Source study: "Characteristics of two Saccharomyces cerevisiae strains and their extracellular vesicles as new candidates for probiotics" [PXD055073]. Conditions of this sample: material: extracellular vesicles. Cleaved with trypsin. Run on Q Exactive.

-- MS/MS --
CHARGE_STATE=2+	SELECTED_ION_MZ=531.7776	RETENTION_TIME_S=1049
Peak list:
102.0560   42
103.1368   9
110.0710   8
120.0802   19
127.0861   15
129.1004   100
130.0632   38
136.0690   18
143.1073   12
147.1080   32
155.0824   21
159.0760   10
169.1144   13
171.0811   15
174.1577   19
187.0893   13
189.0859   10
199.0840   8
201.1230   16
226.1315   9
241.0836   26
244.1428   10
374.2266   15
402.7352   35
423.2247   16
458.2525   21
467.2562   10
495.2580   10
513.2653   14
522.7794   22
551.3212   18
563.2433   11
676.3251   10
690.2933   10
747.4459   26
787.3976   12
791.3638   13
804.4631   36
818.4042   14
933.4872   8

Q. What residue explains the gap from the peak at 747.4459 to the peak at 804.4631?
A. Delta = 57.0172; match: glycine (G) (residue mass 57.0215).

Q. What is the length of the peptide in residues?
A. Its length is 9 residues.

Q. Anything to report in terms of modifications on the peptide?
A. The answer is yes: acetylation on the N-terminus.

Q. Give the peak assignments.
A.
423.2247,y3 +FEK
551.3212,y4 +K
747.4459,y6 +PV
374.2266,y6(2+)
804.4631,y7 +G
402.7352,y7(2+)
467.2562,y8(2+) +E
787.3976,b7
458.2525,y8-H2O(2+)
241.0836,b2-H2O
102.0560,a1
522.7794,prec-H2O(2+)
127.0861,internal-GP-CO
155.0824,internal-GP
120.0802,F immonium

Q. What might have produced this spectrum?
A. {"[Acetyl]-SEGPVKFEK": "99%"}

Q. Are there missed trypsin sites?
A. Uncut after K6; total 1.

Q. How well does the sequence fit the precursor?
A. The calculated value is m/z 531.7769, and the resulting error is +1.2 ppm.

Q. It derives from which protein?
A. Glucose-6-phosphate 1-dehydrogenase (ZWF1, P11412), residues 2 to 10.

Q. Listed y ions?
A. y3, y4, y6, y7 and y8.